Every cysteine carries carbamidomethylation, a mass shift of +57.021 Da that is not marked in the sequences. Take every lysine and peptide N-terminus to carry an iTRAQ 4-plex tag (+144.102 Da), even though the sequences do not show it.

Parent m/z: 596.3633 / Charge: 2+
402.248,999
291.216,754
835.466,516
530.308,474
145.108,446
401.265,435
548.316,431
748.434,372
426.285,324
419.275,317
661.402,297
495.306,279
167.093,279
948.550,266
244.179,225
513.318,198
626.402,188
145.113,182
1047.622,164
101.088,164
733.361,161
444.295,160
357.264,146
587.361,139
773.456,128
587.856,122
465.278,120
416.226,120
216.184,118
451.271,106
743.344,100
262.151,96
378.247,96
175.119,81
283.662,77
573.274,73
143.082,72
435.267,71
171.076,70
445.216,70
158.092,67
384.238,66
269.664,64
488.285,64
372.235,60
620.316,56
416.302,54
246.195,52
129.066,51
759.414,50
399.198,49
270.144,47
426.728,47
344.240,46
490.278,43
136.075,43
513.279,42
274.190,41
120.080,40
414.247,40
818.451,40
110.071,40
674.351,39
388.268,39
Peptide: VISSIEQK, 70%; else VLSSIEQK, 30%
The sequence fits with Ile and with Leu.
Measured neutral mass: 1190.712 Da
Ion assignments (top candidate):
m/z 291.216: y1
m/z 419.275: y2
m/z 548.316: y3
m/z 661.402: y4
m/z 748.434: y5
m/z 835.466: y6
m/z 948.550: y7
m/z 244.179: b1
m/z 357.264: b2
m/z 444.295: b3
m/z 773.456: b6
m/z 274.190: y1-NH3
m/z 401.265: y2-H2O
m/z 402.248: y2-NH3
m/z 530.308: y3-H2O
m/z 426.285: b3-H2O
m/z 513.318: b4-H2O
m/z 626.402: b5-H2O
m/z 216.184: a1
m/z 416.302: a3
m/z 587.361: prec-H2O++
m/z 587.856: prec-NH3++

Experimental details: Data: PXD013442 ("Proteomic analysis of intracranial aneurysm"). The sample analysed here came from Homo sapiens. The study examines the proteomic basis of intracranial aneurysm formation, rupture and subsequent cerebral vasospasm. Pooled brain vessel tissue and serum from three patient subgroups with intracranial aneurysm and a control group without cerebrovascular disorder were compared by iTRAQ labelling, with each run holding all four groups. Experimental condition: material: brain vessel tissue; groups in itraq mix: control and three intracranial aneurysm subgroups (pooled). The protease here was trypsin. The instrument in this experiment was LTQ Orbitrap; ions were fragmented by HCD.